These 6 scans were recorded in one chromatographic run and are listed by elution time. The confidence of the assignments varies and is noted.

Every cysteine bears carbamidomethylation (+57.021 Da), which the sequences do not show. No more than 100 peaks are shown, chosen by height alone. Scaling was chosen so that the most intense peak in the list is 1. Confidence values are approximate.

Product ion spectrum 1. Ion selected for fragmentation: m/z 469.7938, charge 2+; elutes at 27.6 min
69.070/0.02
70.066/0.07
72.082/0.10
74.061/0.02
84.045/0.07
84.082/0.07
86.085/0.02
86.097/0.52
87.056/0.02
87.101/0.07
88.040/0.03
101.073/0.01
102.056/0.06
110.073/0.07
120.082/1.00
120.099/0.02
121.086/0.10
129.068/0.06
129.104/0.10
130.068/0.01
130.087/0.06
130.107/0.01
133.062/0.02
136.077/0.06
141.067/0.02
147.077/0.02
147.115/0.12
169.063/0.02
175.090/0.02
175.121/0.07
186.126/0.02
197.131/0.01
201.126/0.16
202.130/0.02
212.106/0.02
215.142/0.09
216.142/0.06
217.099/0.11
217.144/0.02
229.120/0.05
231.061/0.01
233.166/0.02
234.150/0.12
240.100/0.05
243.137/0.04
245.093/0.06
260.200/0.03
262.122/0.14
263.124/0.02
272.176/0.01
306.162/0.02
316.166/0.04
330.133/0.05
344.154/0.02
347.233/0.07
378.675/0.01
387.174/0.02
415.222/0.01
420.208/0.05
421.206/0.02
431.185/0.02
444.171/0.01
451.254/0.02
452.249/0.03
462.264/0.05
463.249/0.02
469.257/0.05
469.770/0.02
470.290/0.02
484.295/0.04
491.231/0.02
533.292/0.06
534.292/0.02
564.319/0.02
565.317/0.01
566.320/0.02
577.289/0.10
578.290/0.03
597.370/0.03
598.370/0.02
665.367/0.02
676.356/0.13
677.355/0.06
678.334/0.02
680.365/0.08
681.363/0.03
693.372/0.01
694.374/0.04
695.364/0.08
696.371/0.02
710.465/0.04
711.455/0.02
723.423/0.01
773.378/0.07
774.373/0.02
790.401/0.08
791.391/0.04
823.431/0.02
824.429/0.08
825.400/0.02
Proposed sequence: DIIIHSLK
Confidence: leaning, 80%
Precursor neutral mass: 937.573 Da
Ion assignments:
- 84.082: imm K-NH3
- 86.097: imm L/I
- 87.101: imm L/I 13C
- 88.040: a1
- 110.073: imm H
- 129.104: y1-H2O
- 130.087: y1-NH3
- 130.107: y1-H2O 13C
- 147.115: y1
- 201.126: a2
- 202.130: a2 13C
- 229.120: b2
- 260.200: y2
- 347.233: y3
- 484.295: y4
- 597.370: y5
- 598.370: y5 13C
- 710.465: y6

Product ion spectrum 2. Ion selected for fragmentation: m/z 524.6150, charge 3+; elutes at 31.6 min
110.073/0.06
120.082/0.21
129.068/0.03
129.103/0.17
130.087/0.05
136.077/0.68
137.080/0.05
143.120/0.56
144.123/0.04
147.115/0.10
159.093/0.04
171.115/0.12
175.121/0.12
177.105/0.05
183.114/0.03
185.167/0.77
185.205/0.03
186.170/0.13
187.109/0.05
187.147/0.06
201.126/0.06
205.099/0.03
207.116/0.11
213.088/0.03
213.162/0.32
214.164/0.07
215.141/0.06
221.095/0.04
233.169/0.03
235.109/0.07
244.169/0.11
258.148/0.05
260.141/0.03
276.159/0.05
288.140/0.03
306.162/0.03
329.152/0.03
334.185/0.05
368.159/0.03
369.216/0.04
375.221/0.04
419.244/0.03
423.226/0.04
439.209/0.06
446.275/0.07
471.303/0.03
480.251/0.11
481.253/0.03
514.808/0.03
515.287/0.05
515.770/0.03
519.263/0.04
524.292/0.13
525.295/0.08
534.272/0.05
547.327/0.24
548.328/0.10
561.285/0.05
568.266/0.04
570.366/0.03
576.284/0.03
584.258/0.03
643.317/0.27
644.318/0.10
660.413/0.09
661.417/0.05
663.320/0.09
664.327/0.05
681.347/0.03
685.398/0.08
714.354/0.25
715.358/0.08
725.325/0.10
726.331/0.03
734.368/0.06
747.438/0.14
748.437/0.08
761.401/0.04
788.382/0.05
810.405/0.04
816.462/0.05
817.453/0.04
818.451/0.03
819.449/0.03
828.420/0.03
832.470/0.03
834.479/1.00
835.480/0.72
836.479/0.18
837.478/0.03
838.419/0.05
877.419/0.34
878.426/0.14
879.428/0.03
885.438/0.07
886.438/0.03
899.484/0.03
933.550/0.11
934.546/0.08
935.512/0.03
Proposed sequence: GFKGEGPDVDVNLPK
Confidence: fairly confident, 85%
Mods: none
Error: +15.3 ppm
Intensity explained: 9%
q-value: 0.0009
Precursor neutral mass: 1570.823 Da
Cleavage: one end was not made by the enzyme
Ion assignments:
- 120.082: imm F
- 129.103: y1-H2O
- 130.087: y1-NH3
- 147.115: y1
- 177.105: a2
- 205.099: b2
- 244.169: y2
- 471.303: y4
- 519.263: b5
- 570.366: y5
- 576.284: b6
- 685.398: y6
- 788.382: b8
- 899.484: y8

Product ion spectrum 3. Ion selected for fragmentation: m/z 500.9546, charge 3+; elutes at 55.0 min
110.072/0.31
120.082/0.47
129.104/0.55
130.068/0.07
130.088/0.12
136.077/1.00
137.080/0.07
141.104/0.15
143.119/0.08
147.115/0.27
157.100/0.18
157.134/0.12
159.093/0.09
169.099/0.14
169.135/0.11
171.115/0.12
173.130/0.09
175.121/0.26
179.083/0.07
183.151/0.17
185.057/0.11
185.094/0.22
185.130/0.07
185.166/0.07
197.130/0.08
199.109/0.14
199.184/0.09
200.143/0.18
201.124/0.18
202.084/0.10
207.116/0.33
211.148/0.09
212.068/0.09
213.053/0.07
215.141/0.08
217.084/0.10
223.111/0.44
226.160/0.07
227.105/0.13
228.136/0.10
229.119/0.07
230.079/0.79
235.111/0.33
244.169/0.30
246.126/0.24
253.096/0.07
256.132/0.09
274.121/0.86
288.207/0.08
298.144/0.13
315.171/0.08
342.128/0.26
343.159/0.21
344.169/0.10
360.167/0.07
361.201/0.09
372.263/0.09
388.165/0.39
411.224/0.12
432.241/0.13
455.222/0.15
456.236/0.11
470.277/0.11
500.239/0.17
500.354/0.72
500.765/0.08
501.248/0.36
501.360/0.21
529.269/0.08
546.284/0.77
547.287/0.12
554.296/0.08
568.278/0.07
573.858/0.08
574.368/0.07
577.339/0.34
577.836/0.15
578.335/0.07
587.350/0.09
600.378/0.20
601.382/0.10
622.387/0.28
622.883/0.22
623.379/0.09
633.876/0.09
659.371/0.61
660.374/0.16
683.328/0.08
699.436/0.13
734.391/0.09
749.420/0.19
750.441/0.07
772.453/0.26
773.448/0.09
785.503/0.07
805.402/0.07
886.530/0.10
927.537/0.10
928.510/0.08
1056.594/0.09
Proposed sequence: YALPEDLVEVKPK
Confidence: confident, 99%
Mods: none
Error: +12.3 ppm
Intensity explained: 23%
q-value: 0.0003
Precursor neutral mass: 1499.842 Da
Cleavage: one end was not made by the enzyme
Ion assignments:
- 129.104: y1-H2O
- 130.088: y1-NH3
- 136.077: imm Y
- 137.080: imm Y 13C
- 147.115: y1
- 207.116: a2
- 235.111: b2
- 244.169: y2
- 372.263: y3
- 577.339: y10++
- 577.836: y10++ 13C
- 578.335: y10++ 13C2
- 600.378: y5
- 601.382: y5 13C
- 633.876: y11++
- 699.436: y6
- 927.537: y8
- 1056.594: y9

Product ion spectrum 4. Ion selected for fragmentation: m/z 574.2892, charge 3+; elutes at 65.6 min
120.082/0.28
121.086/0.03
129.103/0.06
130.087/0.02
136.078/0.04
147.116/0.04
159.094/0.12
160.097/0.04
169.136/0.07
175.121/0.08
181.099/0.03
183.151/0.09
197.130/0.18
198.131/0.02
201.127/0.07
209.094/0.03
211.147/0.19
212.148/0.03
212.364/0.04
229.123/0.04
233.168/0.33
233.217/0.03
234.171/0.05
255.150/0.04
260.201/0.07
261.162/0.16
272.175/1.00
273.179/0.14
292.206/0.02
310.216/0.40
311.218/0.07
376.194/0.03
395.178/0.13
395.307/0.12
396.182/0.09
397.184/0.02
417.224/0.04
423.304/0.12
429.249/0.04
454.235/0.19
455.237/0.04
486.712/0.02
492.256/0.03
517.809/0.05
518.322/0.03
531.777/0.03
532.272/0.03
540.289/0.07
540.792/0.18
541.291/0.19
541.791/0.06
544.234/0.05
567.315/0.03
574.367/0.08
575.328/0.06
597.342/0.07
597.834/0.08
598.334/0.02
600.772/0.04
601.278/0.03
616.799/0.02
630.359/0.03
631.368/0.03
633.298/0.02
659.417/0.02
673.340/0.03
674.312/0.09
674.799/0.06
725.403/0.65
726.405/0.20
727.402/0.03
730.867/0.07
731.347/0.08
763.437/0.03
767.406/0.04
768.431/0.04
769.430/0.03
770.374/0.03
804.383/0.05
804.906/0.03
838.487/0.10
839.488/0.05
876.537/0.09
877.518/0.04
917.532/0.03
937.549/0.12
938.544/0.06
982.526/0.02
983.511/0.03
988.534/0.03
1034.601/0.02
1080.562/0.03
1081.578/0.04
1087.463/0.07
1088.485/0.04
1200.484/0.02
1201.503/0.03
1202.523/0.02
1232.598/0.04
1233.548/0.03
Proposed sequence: LFIFIDSDHTDNQR
Confidence: fairly confident, 95%
Mods: none
Error: +14.0 ppm
Intensity explained: 17%
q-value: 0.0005
Precursor neutral mass: 1719.846 Da
Cleavage: one end was not made by the enzyme
Ion assignments:
- 120.082: imm F
- 121.086: imm F 13C
- 175.121: y1
- 233.168: a2
- 234.171: a2 13C
- 261.162: b2
- 417.224: y3
- 486.712: y8++
- 544.234: y9++
- 600.772: y10++
- 601.278: y10++ 13C
- 633.298: y5
- 674.312: y11++
- 770.374: y6
- 804.383: y13++
- 1087.463: y9

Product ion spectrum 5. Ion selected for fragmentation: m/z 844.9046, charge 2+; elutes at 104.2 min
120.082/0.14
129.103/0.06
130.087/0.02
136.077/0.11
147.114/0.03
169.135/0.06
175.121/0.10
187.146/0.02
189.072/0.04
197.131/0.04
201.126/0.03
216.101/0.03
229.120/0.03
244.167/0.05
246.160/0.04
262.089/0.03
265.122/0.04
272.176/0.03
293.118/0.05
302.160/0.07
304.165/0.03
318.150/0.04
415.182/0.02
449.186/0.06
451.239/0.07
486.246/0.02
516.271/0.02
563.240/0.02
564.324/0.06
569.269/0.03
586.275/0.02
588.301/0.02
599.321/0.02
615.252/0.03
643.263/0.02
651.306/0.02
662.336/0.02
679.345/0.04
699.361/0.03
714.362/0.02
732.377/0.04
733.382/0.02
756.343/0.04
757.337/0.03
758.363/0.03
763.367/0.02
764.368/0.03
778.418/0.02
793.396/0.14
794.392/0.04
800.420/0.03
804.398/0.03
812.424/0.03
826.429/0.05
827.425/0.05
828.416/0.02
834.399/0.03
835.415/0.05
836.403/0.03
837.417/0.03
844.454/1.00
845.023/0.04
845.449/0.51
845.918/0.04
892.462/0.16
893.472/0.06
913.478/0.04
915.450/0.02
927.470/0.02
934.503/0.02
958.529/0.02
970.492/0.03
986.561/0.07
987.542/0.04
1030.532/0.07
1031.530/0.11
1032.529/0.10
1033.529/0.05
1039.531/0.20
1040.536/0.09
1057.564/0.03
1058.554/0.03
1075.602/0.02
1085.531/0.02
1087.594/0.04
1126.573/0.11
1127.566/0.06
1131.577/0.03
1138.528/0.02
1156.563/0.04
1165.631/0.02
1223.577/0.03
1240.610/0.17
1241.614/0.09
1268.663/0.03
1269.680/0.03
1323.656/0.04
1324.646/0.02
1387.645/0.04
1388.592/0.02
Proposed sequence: MGIM[+15.9949]NSFVNDIFER
Confidence: confident, 99%
Mods: oxidation on M4
Error: +14.7 ppm
Intensity explained: 30%
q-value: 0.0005
Precursor neutral mass: 1687.795 Da
Cleavage: one end was not made by the enzyme
Ion assignments:
- 120.082: imm F
- 175.121: y1
- 189.072: b2
- 302.160: b3
- 304.165: y2
- 318.150: int GIM[+15.9949]
- 451.239: y3
- 563.240: b5
- 564.324: y4
- 586.275: b6-CH4SO
- 679.345: y5
- 793.396: y6
- 892.462: y7
- 893.472: y7 13C
- 1039.531: y8
- 1040.536: y8 13C
- 1126.573: y9
- 1223.577: y10-NH3
- 1240.610: y10
- 1241.614: y10 13C
- 1323.656: y11-CH4SO
- 1387.645: y11

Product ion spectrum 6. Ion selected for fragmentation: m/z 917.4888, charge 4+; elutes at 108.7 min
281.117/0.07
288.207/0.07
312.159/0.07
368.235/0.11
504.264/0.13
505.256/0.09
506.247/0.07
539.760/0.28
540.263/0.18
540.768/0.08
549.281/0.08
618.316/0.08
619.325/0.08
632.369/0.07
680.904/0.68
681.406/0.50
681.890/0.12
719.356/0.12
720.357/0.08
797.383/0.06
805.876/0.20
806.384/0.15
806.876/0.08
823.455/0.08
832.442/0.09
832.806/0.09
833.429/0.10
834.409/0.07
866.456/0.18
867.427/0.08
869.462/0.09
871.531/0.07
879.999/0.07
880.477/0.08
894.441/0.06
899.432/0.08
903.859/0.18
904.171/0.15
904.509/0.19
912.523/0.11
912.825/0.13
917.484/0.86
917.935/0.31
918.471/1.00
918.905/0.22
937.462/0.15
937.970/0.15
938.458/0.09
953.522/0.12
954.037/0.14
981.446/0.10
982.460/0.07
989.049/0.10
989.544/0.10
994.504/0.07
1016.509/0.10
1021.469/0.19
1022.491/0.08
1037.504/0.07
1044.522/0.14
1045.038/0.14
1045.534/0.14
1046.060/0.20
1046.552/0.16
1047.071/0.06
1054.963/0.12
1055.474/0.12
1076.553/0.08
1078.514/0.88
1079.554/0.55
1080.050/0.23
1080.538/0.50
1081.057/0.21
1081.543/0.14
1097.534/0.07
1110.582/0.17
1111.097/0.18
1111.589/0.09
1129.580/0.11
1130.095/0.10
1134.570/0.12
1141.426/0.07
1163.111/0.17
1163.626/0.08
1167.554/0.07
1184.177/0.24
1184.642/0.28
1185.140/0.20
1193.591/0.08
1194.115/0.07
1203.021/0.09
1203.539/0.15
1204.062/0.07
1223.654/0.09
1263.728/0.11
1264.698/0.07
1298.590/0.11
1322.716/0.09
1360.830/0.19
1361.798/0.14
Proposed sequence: QSKPVTTPEEIAQVATISAN[-17.0265]GDKEIGNIISDAMKK
Confidence: doubtful, 30%
Could also be: QSKPVTTPEEIAQVATISANGDKEIGN[-17.0265]IISDAMKK, doubtful, 5%
Precursor neutral mass: 3665.926 Da
Ion assignments (best match):
- 549.281: b10++
- 937.462: y18++
- 937.970: y18++ 13C
- 1016.509: b20-NH3++
- 1044.522: y20++
- 1045.038: b21-NH3++
- 1045.534: b21-NH3++ 13C
- 1076.553: y10
- 1097.534: b10
- 1129.580: y22++
- 1193.591: b11-NH3

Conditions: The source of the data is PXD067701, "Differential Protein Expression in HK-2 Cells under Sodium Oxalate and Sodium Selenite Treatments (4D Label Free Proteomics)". Sample: Homo sapiens. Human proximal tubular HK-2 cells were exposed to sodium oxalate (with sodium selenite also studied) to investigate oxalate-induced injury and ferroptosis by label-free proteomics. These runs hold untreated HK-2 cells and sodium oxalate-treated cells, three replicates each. Recorded for this sample: strain: HK-2; material: cells. Digestion of the proteins employed trypsin. Which instrument and fragmentation? Q Exactive and HCD.